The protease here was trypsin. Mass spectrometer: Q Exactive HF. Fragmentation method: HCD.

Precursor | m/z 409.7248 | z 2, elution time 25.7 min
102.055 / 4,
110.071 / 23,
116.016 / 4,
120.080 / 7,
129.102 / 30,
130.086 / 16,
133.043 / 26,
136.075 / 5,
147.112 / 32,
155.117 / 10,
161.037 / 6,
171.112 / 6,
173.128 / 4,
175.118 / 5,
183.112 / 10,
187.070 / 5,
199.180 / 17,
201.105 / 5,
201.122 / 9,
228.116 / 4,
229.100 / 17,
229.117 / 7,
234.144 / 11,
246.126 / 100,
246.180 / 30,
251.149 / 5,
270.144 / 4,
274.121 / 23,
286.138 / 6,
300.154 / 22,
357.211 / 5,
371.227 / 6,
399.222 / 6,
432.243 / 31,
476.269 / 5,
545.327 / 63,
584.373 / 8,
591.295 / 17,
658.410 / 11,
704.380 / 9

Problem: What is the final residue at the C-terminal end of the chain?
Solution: Residue: lysine (K).

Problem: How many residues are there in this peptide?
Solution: 7 residues.

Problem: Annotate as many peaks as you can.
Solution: 147.112 y1; 246.180 y2; 432.243 y4; 545.327 y5; 658.410 y6; 274.121 b2; 129.102 y1-H2O; 130.086 y1-NH3; 133.043 a1; 246.126 a2; 171.112 int(AV); 187.070 int(DA); 201.122 int(ID-CO); 229.117 int(ID); 286.138 int(DAV); 300.154 int(IDA); 399.222 int(IDAV)

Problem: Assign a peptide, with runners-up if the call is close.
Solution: C(cam)IIDAVK, almost certain

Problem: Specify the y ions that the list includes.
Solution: y1, y2, y4, y5 and y6.

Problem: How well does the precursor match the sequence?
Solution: Compared with the calculated m/z (409.7257), the error amounts to -2.1 ppm.

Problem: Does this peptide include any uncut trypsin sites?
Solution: Zero.

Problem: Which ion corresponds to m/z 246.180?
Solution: Identity of m/z 246.180: y2 - the last 2 residues (VK), charge 1+.